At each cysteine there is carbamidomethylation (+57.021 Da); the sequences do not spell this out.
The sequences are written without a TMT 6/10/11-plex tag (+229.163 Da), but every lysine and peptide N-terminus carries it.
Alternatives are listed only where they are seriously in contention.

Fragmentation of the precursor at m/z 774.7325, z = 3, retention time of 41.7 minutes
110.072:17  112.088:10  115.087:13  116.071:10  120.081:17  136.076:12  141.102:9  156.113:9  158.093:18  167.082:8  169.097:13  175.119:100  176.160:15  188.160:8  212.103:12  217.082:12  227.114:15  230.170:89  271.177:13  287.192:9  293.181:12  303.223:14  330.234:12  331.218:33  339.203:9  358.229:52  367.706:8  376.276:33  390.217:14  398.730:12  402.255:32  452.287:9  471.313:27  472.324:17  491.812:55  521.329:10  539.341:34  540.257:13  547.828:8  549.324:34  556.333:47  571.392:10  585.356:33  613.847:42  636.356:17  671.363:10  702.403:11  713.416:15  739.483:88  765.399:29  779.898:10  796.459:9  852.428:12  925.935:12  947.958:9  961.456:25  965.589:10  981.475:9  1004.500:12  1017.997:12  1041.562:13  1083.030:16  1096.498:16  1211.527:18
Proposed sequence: TAFSESEDDESRPAVALIR
How sure: 99%
Also possible: -
PTMs: only the fixed ones; Molecular formula: C96[13C]4H161N26[15N]O36; Calculated monoisotopic mass: 2321.1702 Da; Precursor mass error: +2.4 ppm; Cleavages seen: 16 of 18; Residues the ladder does not order: S11-R12, P13-A14
Labelled peaks:
  175.119 y1+
  472.324 y4+
  571.392 y5+
  739.483 y7+
  491.812 y9++
  556.333 y10++
  613.847 y11++
  671.363 y12++
  331.218 b1+
  402.255 b2+
  549.324 b3+
  636.356 b4+
  765.399 b5+
  852.428 b6+
  981.475 b7+
  1096.498 b8+
  1211.527 b9+
  925.935 b15++
  961.456 b16++
  1017.997 b17++
  158.093 y1-NH3+
  271.177 y2-NH3+
  965.589 y9-NH3+
  303.223 a1+
  521.329 a3+
  141.102 internal PA-CO
  169.097 internal PA
  217.082 internal SE
  339.203 internal PAVA
  452.287 internal PAVAL
  112.088 imm(R-NH3)
  120.081 imm(F)
  230.170 cleaved tag

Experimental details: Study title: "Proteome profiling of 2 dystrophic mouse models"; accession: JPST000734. Sample source (organism): Mus musculus. Conditions of this sample: strain: C57BL/6 background; material: tibialis anterior muscle; health: mixed: healthy and Duchenne muscular dystrophy models; multiplexed genotypes: wild type, mdx, mdx52 (3 mice each); fraction: IEF fraction 29. The proteins were cleaved with trypsin. Instrument = Q Exactive; fragmentation = HCD.